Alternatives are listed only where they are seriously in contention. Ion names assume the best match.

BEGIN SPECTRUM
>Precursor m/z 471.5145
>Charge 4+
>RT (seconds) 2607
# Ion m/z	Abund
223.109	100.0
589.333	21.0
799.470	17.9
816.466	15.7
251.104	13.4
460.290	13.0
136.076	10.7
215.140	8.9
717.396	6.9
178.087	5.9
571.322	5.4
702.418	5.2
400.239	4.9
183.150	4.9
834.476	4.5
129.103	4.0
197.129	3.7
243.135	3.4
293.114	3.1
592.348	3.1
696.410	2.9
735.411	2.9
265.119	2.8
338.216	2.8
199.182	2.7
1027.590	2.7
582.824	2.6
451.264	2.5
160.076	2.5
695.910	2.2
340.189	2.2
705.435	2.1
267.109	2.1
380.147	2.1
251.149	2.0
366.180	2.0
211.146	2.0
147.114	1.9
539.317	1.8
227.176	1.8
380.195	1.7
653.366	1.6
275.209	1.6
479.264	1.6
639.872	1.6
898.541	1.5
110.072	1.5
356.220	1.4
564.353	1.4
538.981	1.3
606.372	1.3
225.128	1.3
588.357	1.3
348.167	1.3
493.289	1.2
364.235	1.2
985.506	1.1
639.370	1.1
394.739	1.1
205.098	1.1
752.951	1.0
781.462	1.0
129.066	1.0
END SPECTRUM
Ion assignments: 147.114 [y1 +K], 275.209 [y2 +K], 460.290 [y4 +GQ], 589.333 [y5 +E], 702.418 [y6 +I], 799.470 [y7 +P], 400.239 [y7^2], 898.541 [y8 +V], 1027.590 [y9 +E], 582.824 [y10^2 +H], 639.370 [y11^2 +L], 695.910 [y12^2 +L], 251.104 [b2 +SY], 380.147 [b3 +E], 985.506 [b8], 129.103 [y1-18], 571.322 [y5-18], 781.462 [y7-18], 223.109 [a2], 183.150 [int(PI-28)], 197.129 [int(VP)], 199.182 [int(IL-28)], 211.146 [int(PI)], 215.140 [int(EI-28)], 227.176 [int(IL)], 243.135 [int(EI)], 265.119 [int(YE-28)], 267.109 [int(HE)], 293.114 [int(YE)], 340.189 [int(PIE)], 348.167 [int(HEV-18)], 356.220 [int(EIL)], 364.235 [int(LLH)], 366.180 [int(HEV)], 380.195 [int(LHE)], 479.264 [int(LHEV)], 653.366 [int(PIEGQK)], 110.072 [immonium H], 136.076 [immonium Y], 639.872 [y11^2 iso1], 696.410 [y12^2 iso1]
Peptide: SYEILLHEVPIEGQKK
ID confidence: 0.99
Calculated mass: 1882.0200 Da
Precursor error: +4.7 ppm
Backbone bonds with an ion: 13 of 15
Protein: Krev interaction trapped protein 1 (KRIT1, O00522)
Stretches of unproven order: S1-Y2, G13-Q14

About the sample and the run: This one is from Homo sapiens. Protease for the digest: trypsin. The experiment used HCD for fragmentation.